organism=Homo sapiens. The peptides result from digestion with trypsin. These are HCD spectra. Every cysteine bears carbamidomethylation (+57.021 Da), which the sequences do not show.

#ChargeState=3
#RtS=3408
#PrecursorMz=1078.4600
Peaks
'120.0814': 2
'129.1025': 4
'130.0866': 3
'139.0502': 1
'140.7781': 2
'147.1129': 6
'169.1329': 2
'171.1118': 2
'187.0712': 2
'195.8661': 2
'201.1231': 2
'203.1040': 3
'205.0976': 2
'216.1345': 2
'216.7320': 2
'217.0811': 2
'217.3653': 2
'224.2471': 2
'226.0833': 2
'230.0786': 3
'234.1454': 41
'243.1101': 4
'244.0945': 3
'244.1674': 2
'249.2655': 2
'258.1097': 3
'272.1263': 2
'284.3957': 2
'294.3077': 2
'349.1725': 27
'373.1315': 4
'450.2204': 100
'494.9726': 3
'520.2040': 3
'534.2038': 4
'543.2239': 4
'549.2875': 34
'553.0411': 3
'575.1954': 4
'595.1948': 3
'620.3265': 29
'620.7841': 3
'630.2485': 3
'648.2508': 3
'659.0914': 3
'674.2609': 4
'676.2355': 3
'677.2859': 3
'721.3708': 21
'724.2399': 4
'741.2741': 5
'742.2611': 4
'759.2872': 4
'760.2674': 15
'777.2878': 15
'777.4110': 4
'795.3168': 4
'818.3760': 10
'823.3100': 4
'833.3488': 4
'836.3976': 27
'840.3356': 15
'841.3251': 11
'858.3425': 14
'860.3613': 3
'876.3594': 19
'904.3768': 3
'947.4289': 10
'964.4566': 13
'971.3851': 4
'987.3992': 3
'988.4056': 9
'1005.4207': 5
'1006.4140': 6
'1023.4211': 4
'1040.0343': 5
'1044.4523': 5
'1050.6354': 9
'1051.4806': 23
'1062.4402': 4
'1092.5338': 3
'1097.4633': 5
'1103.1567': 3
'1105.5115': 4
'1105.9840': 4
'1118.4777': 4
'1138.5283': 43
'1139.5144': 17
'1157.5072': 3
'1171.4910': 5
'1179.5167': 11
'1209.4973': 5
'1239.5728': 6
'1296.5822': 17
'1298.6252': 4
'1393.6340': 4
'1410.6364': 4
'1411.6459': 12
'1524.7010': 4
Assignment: TTSEDNEVFGEADAN[+0.9840]QNNGTSSQDTAVTDSK, probability 45%; else TTSEDNEVFGEADANQNNGTSSQDTAVTDSK via the M+1 peak, probability 25%; else TTSEDNEVFGEADANQ[+0.9840]NNGTSSQDTAVTDSK, probability 20%; else TTSEDNEVFGEADANQN[+0.9840]NGTSSQDTAVTDSK, probability 5%
From protein: Myelin basic protein (MBP, P02686)
Observed mass: 3232.358 Da
Peak identities under the best match: 147.1129 [y1]; 234.1454 [y2]; 349.1725 [y3]; 450.2204 [y4]; 549.2875 [y5]; 620.3265 [y6]; 721.3708 [y7]; 836.3976 [y8]; 964.4566 [y9]; 1051.4806 [y10]; 1138.5283 [y11]; 1239.5728 [y12]; 1296.5822 [y13]; 1410.6364 [y14]; 1524.7010 [y15]; 1105.9840 [y22^2]; 1179.5167 [y23^2]; 203.1040 [b2]; 534.2038 [b5]; 648.2508 [b6]; 777.2878 [b7]; 876.3594 [b8]; 1023.4211 [b9]; 1209.4973 [b11]; 129.1025 [y1-18]; 130.0866 [y1-17]; 216.1345 [y2-18]; 818.3760 [y8-18]; 947.4289 [y9-17]; 1393.6340 [y14-17]; 1097.4633 [y22-17^2]; 272.1263 [b3-18]; 630.2485 [b6-18]; 759.2872 [b7-18]; 760.2674 [b7-17]; 858.3425 [b8-18]; 1005.4207 [b9-18]; 1006.4140 [b9-17]; 1062.4402 [b10-18]; 171.1118 [internal-AV]; 187.0712 [internal-GE]; 201.1231 [internal-VT]; 205.0976 [internal-FG]; 217.0811 [internal-SE]; 226.0833 [internal-NE-18]; 230.0786 [internal-DN]; 243.1101 [internal-QN]; 244.0945 [internal-NE]; 258.1097 [internal-GEA]; 120.0814 [imm(F)]